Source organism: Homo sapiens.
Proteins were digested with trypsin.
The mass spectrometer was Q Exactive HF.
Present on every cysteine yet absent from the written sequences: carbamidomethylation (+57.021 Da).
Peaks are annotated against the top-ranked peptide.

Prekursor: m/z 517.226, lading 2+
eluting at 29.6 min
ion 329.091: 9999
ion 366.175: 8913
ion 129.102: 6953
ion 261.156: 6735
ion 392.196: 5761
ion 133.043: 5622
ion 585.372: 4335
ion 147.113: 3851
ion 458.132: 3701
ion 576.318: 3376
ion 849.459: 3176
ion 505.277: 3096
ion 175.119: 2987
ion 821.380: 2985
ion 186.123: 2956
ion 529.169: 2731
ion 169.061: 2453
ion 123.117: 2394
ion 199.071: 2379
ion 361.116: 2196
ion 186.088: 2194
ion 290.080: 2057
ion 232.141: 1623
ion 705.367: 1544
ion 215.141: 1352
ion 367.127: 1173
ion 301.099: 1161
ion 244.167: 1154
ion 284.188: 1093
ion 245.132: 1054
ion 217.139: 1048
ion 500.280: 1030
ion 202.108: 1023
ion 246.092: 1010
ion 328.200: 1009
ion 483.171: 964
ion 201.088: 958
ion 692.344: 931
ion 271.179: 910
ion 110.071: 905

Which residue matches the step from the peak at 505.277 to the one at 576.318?
The gap is 71.041, which matches alanine (A), residue mass 71.037.

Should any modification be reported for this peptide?
Yes, cyclisation to pyroglutamate on the N-terminus.

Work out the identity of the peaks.
147.113 → y1 +K
261.156 → y2 +N
392.196 → y3 +M
505.277 → y4 +L
576.318 → y5 +A
705.367 → y6 +E
169.061 → b2 +(pyro)-QG
329.091 → b3 +C
458.132 → b4 +E
529.169 → b5 +A
129.102 → y1-18
301.099 → a3
201.088 → EA internal
217.139 → LM-28 internal
245.132 → LM internal
246.092 → MN internal
290.080 → CE internal
361.116 → CEA internal
133.043 → imm(C(cam))

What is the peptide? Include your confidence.
(pyro)-QGCEALMNK
Est. probability: 99%
Other possibilities: none

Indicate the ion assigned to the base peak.
At m/z 329.091: b3, corresponding to the first 3 residues (QGC), charge 1+.

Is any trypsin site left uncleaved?
Zero.